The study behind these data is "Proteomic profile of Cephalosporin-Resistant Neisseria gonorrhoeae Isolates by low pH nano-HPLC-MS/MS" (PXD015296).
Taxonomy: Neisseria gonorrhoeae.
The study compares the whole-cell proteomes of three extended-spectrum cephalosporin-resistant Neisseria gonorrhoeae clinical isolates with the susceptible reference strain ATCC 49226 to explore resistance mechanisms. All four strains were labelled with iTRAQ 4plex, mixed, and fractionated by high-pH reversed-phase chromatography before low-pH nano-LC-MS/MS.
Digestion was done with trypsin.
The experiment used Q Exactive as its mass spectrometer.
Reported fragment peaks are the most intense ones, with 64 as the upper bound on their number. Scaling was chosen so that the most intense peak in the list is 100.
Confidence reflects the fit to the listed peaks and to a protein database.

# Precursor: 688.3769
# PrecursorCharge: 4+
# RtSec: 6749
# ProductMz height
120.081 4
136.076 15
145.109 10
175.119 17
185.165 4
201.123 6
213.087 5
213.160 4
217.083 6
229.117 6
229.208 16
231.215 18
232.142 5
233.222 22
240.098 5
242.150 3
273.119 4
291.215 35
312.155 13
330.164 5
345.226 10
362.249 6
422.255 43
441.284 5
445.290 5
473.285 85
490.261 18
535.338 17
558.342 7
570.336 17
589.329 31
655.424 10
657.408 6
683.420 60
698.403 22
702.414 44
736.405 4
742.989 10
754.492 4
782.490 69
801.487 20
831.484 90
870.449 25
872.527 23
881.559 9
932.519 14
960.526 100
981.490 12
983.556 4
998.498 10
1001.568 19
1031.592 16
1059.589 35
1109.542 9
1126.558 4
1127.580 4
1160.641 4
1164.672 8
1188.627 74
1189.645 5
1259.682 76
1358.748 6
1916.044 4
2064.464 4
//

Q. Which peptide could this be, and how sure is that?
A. [iTRAQ4plex]-SIQPLVVETAISEIQQGDYLMK[iTRAQ4plex], 0.99

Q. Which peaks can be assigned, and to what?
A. 473.285 = b(3) | 782.490 = b(6) | 683.420 = b(5) | 422.255 = y(2) | 291.215 = y(1) | 870.449 = y(6) | 698.403 = y(4) | 570.336 = b(4) | 535.338 = y(3) | 136.076 = Y immonium | 312.155 = int VET-H2O | 981.490 = y(7)-NH3 | 345.226 = b(2) | 655.424 = a(5) | 145.109 = cleaved tag | 881.559 = b(7) | 1109.542 = y(8)-NH3 | 1164.672 = b(10)-H2O | 330.164 = int VET | 232.142 = b(1) | 445.290 = a(3) | 754.492 = a(6) | 1126.558 = y(8)
Probable co-eluting peptide: [iTRAQ4plex]-LK[iTRAQ4plex]EGDEVEAVIVTVDR (3+), giving 175.119 = y(1) | 490.261 = y(4) | 589.329 = y(5) | 702.414 = y(6) | 801.487 = y(7) | 831.484 = b(5) | 960.526 = b(6) | 1001.568 = y(9) | 1059.589 = b(7) | 1188.627 = b(8) | 1358.748 = b(10)